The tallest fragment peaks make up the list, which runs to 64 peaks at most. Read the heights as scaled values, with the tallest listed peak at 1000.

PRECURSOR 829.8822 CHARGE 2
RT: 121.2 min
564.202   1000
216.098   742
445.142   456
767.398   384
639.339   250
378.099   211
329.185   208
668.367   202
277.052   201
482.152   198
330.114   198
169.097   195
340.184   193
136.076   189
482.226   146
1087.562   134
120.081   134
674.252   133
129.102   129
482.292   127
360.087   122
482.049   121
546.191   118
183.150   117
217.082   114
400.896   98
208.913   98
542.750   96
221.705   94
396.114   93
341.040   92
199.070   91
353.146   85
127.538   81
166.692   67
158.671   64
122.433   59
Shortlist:
#1 SQLPLEGLEQPAC(cm)DT [high]
Modifications: carboxymethylation on C13
Formula: C69H111N17O28S
Error: -0.4 ppm
Explained intensity: 60%
Taxon: Homo sapiens
Precursor neutral mass: 1657.750 Da
Order not shown by the fragments: S1-Q2, P4-E6, G7-Q10, P11-A12, C13-T15
Fragment ions: y5+ (564.202); b2+ (216.098); int. PAC(cm)D (445.142); int. PLEGLE (639.339); y3-H2O+ (378.099); b3+ (329.185); b6+ (668.367); int. C(cm)D (277.052); int. PAC(cm) (330.114); int. PA (169.097); y6-H2O+ (674.252); y5-H2O+ (546.191); y2-H2O+ (217.082); y3+ (396.114); b2-NH3+ (199.070)

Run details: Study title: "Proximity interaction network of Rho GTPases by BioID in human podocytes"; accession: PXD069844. This sample is of Homo sapiens origin. Conditions of this sample: material: immortalized podocytes, streptavidin pulldown; treatment: BioID bait Cdc42; genotype: wild type. The proteins had been digested by trypsin. Mass spectrometer: Orbitrap Fusion.